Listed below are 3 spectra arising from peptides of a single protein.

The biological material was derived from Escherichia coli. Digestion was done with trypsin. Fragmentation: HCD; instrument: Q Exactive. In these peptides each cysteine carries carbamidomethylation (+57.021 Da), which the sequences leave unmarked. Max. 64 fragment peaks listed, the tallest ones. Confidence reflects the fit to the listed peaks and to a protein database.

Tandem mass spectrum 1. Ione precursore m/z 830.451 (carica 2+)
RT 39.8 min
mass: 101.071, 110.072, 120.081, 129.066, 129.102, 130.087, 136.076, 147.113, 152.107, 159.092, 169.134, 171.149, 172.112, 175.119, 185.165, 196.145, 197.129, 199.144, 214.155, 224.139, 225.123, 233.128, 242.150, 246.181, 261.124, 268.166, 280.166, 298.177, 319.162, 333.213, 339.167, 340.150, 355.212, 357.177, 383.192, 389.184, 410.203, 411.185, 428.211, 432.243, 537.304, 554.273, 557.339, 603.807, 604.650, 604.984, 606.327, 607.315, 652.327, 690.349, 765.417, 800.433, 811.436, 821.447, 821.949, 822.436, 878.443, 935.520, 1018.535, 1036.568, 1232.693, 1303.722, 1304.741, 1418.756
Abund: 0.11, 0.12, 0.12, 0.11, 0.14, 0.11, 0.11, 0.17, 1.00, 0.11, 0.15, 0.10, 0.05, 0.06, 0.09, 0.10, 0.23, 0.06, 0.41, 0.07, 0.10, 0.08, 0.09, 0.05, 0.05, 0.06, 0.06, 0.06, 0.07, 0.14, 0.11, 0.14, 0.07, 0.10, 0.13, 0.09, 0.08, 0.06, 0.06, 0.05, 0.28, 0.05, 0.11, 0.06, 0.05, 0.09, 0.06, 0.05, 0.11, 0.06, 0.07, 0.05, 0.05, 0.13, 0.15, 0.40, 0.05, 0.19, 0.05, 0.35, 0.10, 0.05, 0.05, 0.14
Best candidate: QIDAK[+68.0262]TLGLDGFSVK
Confidence in the match: 99%
Could also be: n/a
Peak annotations:
214.155  a2
822.436  y8
1036.568  y10
537.304  y5
935.520  y9
147.113  y1
821.949  prec-H2O 2+ M+1
129.102  y1-H2O
333.213  y3
340.150  b3-NH3
1418.756  y13
383.192  int(DAK[+68.0262])
821.447  prec-H2O 2+
120.081  F immonium
652.327  y6
339.167  b3-H2O
130.087  y1-NH3
101.071  a1
225.123  b2-NH3
1232.693  y11
357.177  b3
242.150  b2
410.203  b4-H2O
765.417  y7
224.139  b2-H2O
280.166  int(K[+68.0262]T-H2O)
428.211  b4
606.327  b5-H2O
411.185  b4-NH3
268.166  int(AK[+68.0262])
298.177  int(K[+68.0262]T)
246.181  y2
1303.722  y12
607.315  b5-NH3

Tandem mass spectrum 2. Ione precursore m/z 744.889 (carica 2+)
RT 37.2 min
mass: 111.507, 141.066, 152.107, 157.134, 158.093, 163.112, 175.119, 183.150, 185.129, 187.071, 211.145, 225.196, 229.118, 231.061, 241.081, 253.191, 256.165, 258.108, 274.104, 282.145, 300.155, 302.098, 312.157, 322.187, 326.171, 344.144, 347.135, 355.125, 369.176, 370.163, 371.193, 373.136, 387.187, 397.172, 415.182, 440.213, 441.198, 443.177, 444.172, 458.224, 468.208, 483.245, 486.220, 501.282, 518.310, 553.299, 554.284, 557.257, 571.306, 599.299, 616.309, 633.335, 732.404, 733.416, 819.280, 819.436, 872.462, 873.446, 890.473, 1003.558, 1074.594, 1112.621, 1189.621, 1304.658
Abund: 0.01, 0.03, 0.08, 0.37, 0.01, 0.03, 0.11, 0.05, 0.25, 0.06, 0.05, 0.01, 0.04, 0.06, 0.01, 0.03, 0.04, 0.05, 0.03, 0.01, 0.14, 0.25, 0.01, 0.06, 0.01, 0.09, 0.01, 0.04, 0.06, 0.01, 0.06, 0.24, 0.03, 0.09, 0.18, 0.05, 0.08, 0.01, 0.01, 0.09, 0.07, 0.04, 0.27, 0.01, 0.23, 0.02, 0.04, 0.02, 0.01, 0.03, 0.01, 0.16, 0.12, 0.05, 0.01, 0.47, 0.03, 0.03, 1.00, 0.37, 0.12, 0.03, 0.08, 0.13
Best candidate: ALDDAIASVDK[+68.0262]FR
Confidence in the match: 99%
Could also be: n/a
Peak annotations:
890.473  y7
819.436  y6
157.134  a2
1003.558  y8
486.220  b5
302.098  int(DDA)
185.129  b2
518.310  y3
415.182  b4
633.335  y4
300.155  b3
1304.658  y11
732.404  y5
1074.594  y9
175.119  y1
458.224  a5
344.144  int(LDD)
397.172  b4-H2O
1189.621  y10
468.208  b5-H2O
231.061  int(DD)
322.187  y2
371.193  int(DAIA)
187.071  int(DA)
256.165  int(AIA)
229.118  int(LD)
599.299  b6
872.462  y7-H2O
387.187  a4
873.446  y7-NH3
616.309  y4-NH3
158.093  y1-NH3
571.306  a6
282.145  b3-H2O
312.157  int(DK[+68.0262])
501.282  y3-NH3

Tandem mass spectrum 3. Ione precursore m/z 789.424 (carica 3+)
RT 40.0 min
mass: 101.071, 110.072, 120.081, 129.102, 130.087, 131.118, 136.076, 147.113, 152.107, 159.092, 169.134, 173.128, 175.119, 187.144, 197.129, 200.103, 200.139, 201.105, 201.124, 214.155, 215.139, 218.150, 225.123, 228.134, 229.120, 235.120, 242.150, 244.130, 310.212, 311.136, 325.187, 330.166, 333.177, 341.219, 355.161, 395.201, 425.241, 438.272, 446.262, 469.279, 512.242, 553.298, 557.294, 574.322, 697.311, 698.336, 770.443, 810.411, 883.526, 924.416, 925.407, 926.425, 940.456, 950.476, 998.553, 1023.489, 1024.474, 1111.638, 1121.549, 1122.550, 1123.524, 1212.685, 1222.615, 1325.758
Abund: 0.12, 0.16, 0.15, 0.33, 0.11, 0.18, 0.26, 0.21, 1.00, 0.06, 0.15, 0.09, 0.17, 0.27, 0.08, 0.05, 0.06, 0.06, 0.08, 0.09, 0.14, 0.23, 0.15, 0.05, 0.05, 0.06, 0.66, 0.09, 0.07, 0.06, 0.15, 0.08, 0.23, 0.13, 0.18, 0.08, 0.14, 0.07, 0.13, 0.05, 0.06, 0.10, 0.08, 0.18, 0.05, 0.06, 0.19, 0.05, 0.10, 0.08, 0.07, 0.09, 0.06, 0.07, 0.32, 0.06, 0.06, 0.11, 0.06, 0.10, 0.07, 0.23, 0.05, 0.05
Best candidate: IQVGANDNQTITIDLK[+68.0262]QIDAK
Confidence in the match: 99%
Could also be: n/a
Peak annotations:
242.150  b2
129.102  y1-H2O
998.553  y8
187.144  int(TI-CO)
333.177  y3
218.150  y2
1212.685  y10
147.113  y1
770.443  y6
574.322  y5
225.123  b2-NH3
325.187  int(K[+68.0262]Q)
215.139  int(TI)
425.241  int(DLK[+68.0262])
341.219  b3
446.262  y4
101.071  Q immonium
130.087  y1-NH3
1111.638  y9
883.526  y7
553.298  int(DLK[+68.0262]Q)
214.155  a2
201.124  y2-NH3
330.166  int(TID)
557.294  y5-NH3
197.129  int(TI-H2O)
310.212  int(LK[+68.0262])
438.272  int(LK[+68.0262]Q)
1023.489  b10-H2O
940.456  b9
1024.474  b10-NH3
200.139  y2-H2O
229.120  int(ID)
1325.758  y11
469.279  b5
228.134  int(QV)

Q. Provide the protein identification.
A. Flagellin (fliC, P04949).

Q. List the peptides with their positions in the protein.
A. IQVGANDNQTITIDLKQIDAK (146-166), QIDAKTLGLDGFSVK (162-176), ALDDAIASVDKFR (413-425).

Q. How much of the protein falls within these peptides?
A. 44 of 498 residues covered (9%).